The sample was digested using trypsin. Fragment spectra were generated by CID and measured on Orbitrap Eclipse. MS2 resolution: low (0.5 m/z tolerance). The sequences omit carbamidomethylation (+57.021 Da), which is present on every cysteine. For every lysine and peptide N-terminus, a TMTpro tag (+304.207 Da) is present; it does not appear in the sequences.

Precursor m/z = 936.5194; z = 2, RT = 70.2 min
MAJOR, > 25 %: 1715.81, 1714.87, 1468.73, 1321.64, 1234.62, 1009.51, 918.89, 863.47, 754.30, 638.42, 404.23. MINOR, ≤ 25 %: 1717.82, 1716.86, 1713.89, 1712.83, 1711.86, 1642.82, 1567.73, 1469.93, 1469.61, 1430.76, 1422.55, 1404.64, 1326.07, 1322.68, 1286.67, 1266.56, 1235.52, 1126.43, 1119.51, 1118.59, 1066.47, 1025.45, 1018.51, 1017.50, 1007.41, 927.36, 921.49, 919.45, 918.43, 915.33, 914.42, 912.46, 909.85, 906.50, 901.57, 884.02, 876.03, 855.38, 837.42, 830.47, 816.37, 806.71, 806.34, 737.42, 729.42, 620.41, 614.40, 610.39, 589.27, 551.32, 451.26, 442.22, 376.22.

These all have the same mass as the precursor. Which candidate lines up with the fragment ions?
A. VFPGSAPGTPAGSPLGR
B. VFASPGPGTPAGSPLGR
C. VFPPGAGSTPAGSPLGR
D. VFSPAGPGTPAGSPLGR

VFSPAGPGTPAGSPLGR, labeled D.

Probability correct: 99%
Peak identities:
  442.22 y4
  754.30 y8
  855.38 y9 +T
  912.46 y10 +G
  1009.51 y11 +P
  1066.47 y12 +G
  1234.62 y14 +PA
  1321.64 y15 +S
  1468.73 y16 +F
  404.23 b1 +V
  551.32 b2 +F
  638.42 b3 +S
  806.34 b5 +PA
  863.47 b6 +G
  1017.50 b8 +PG
  1118.59 b9 +T
  1286.67 b11 +PA
  1430.76 b13 +GS
  737.42 y8-NH3
  837.42 y9-H2O
  620.41 b3-H2O
  376.22 a1
  610.39 a3
  927.36 prec-H2O^2+
  1119.51 b9 isotope
  1235.52 y14 isotope
  1322.68 y15 isotope
  1469.61 y16 isotope